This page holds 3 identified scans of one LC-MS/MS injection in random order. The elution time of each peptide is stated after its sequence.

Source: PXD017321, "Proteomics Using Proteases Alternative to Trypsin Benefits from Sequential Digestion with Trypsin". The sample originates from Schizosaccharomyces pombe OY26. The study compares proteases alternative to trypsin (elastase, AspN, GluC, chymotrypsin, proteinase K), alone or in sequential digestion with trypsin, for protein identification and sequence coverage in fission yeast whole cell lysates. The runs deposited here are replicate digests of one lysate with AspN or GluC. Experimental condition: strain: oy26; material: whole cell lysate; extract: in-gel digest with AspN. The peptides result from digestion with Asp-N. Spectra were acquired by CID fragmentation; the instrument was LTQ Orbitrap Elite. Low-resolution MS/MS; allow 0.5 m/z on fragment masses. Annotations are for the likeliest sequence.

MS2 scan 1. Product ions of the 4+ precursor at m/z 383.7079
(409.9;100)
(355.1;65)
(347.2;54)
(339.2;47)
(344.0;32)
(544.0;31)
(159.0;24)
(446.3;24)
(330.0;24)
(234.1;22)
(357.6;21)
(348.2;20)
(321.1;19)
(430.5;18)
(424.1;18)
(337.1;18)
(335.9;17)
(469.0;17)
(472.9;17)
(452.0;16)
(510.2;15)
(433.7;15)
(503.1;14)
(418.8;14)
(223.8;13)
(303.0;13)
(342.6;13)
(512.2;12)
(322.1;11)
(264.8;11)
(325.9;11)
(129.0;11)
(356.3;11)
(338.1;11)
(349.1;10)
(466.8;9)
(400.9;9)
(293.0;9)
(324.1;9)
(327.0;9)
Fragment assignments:
159.0	W immonium
234.1	y2
264.8	b4 2+
347.2	y3
409.9	y7 2+
446.3	y4
510.2	b4-H2O
544.0	b8 2+
Leading candidate: DM[+15.9949]KHWPFKVISK
Match probability: 0.98
Alternative assignments: none
Eluted at 57.2 min

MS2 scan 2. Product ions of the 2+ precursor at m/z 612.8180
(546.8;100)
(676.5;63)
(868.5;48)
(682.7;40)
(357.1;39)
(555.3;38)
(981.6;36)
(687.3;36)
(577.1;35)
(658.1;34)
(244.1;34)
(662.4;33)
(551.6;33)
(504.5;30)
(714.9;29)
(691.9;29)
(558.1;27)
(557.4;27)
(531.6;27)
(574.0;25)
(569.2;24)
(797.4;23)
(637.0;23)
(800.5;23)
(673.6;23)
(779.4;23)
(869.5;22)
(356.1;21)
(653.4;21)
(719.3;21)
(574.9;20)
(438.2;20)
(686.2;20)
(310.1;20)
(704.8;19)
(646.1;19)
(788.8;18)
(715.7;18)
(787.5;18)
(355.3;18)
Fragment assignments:
244.1	b2
310.1	y2
357.1	b3
438.2	y3
555.3	y9 2+
569.2	y4
787.5	b7
868.5	y7
869.5	y7 13C
981.6	y8
Leading candidate: DQLGELMKKY
Match probability: 0.99
Alternative assignments: none
Eluted at 74.5 min

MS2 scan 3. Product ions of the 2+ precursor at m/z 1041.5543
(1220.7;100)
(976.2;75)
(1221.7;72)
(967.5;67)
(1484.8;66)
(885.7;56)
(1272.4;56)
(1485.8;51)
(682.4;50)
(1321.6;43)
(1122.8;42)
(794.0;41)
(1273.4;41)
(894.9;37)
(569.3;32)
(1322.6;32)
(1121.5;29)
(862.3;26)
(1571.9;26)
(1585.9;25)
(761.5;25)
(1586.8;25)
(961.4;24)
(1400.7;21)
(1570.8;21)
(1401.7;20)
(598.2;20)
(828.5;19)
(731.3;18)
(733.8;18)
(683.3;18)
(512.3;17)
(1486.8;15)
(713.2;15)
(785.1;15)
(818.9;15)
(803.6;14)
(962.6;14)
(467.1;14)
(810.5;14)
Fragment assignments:
512.3	b5
569.3	b6
598.2	y5
682.4	b7
683.3	b7 13C
810.5	b8
862.3	y7
961.4	y8
962.6	y8 13C
976.2	b18 2+
1121.5	b11
1220.7	b12
1221.7	b12 13C
1272.4	y11
1273.4	y11 13C
1321.6	b13
1322.6	b13 13C
1400.7	y12
1401.7	y12 13C
1484.8	b14
1485.8	b14 13C
1570.8	y14
1585.9	b15
1586.8	b15 13C
Leading candidate: DVALLGIKPDVVTYTSDYL
Match probability: 0.99
Alternative assignments: none
Eluted at 119.2 min